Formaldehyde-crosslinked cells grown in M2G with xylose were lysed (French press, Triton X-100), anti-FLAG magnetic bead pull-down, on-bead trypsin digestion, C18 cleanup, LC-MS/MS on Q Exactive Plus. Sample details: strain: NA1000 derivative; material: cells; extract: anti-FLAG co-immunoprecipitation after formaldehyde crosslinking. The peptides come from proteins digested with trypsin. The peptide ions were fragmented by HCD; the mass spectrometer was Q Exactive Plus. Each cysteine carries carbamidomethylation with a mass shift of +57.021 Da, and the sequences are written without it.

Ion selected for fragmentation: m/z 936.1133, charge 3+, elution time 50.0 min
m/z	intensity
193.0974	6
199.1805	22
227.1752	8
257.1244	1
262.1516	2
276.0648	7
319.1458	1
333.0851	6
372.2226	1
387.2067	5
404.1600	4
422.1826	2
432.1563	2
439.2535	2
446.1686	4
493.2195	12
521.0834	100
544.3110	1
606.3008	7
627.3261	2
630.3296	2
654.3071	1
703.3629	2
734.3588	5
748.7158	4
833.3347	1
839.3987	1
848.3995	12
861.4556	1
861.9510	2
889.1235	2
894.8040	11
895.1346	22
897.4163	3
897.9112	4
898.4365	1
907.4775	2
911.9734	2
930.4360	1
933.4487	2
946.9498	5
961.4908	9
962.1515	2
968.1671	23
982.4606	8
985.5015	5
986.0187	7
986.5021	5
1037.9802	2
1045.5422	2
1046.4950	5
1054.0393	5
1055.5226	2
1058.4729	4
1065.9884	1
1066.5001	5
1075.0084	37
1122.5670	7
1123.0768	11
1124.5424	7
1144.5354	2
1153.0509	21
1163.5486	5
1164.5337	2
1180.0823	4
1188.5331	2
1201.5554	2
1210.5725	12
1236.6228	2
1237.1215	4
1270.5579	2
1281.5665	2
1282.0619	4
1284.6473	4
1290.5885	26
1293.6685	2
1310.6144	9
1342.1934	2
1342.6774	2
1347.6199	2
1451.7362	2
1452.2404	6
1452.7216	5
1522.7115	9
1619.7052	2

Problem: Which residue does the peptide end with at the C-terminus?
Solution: That is arginine (R).

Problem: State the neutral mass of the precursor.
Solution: The neutral mass is 2805.318 Da, from (m/z − 1.00728) × 3.

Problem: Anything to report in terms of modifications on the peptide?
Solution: Negative.

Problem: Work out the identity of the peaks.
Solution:
y2 +SR 262.1516
y3 +C 422.1826
y4 +A 493.2195
y5 +I 606.3008
y6 +Q 734.3588
y7 +N 848.3995
y8 +L 961.4908
y10 +SD 1163.5486
y11 +F 1310.6144
y13 +PD 1522.7115
y15++ +RD 897.4163
y16++ +V 946.9498
y17++ +A 982.4606
y18++ +Q 1046.4950
y19++ +G 1075.0084
y20++ +V 1124.5424
y21++ +G 1153.0509
y22++ +D 1210.5725
y23++ +C 1290.5885
b2 +LL 227.1752
b3 +C 387.2067
b12 1284.6473
y14-H2O 1619.7052
y18-NH3++ 1037.9802
y19-NH3++ 1066.5001
y21-NH3++ 1144.5354
y22-H2O++ 1201.5554
y23-H2O++ 1281.5665
y23-NH3++ 1282.0619
a2 199.1805
p-NH3+++ 930.4360
int. GQA 257.1244
int. CD 276.0648
int. CDG 333.0851
int. CDGV 432.1563
int. LCDG 446.1686
y15++ iso1 897.9112

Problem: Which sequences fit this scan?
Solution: {"LLCDGVGQAVRDPDFSDLNQIACSR": 0.99}

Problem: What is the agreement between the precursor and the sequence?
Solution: The theoretical value, m/z 936.1131, yields a relative error of +0.2 ppm.

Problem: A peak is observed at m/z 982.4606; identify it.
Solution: The peak at m/z 982.4606 comes from y17++, that is, the last 17 residues (AVRDPDFSDLNQIACSR), charge 2+.

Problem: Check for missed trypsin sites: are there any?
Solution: The number of missed sites is 1: after R11.